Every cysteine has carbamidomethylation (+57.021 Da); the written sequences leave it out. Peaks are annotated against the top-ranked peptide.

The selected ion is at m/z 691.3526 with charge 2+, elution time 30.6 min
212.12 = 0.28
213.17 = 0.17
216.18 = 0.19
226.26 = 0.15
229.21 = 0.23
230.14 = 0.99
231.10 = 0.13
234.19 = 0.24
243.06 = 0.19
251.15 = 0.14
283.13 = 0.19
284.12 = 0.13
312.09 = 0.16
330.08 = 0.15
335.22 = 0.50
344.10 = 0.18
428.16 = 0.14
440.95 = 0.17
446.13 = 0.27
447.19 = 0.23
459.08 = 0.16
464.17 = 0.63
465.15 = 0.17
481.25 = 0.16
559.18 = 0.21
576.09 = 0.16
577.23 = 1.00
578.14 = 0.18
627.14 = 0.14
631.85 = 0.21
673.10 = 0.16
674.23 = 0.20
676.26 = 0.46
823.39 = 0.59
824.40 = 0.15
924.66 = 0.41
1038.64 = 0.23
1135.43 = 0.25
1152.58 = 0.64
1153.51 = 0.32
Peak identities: 234.19 = y2+ +SK; 335.22 = y3+ +T; 464.17 = y4+ +E; 577.23 = y5+ +I; 676.26 = y6+ +V; 823.39 = y7+ +F; 924.66 = y8+ +T; 1038.64 = y9+ +N; 1152.58 = y10+ +N; 230.14 = b2+ +TQ; 344.10 = b3+ +N; 559.18 = b5+ +NT; 216.18 = y2-H2O+; 446.13 = y4-H2O+; 212.12 = b2-H2O+; 440.95 = b4-NH3+; 465.15 = y4+ iso1; 578.14 = y5+ iso1; 824.40 = y7+ iso1; 1153.51 = y10+ iso1
Putative peptide: TQNNTFVIETSK, probability 0.99
Chemical formula: C59H96N16O22
Precursor error: +1.5 ppm
Protein's organism: Bacillus subtilis
Order taken from the database: T1-Q2, S11-K12

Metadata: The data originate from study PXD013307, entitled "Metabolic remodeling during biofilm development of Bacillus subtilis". Origin (species): Bacillus subtilis subsp. subtilis NCIB 3610 = ATCC 6051 = DSM 10. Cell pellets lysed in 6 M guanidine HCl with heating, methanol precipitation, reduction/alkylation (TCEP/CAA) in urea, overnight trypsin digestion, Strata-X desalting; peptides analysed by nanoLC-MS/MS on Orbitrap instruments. The sample: strain: NCIB 3610; material: pellicle biofilm cells; time: 28 h. Protease used: trypsin. Fragmentation mode: HCD. Fragment masses are of low resolution, good to about 0.5 m/z.